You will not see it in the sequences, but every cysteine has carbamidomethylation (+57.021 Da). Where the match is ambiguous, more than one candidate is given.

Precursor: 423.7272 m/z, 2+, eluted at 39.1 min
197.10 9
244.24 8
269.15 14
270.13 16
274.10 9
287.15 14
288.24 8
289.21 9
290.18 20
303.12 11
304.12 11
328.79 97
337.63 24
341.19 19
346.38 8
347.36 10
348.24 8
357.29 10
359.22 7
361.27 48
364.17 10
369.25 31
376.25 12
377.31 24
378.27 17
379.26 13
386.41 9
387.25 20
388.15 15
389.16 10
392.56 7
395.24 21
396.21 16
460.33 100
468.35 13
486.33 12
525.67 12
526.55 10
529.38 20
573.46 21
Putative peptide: GDTLVWR, probability 0.98
Elemental formula: C38H59N11O11; Precursor error: +0.3 ppm; Share of listed intensity explained: 50%; Measured neutral mass: 845.440 Da; Residues the ladder does not order: D2-T3, W6-R7
Annotated peaks: b3 = 274.10, y5-H2O++ = 328.79, a4 = 359.22, y2 = 361.27, b4-H2O = 369.25, b4 = 387.25, y6++ = 395.24, y3 = 460.33, b5-H2O = 468.35, b5 = 486.33, y4 = 573.46

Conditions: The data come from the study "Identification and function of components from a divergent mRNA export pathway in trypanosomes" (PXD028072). The analysed material came from Trypanosoma cruzi Dm28c. Sample conditions: strain: Dm28c; genotype: wild type. The protease used was trypsin. Instrument for these spectra: LTQ Orbitrap XL ETD. Low-resolution MS/MS; allow 0.5 m/z on fragment masses.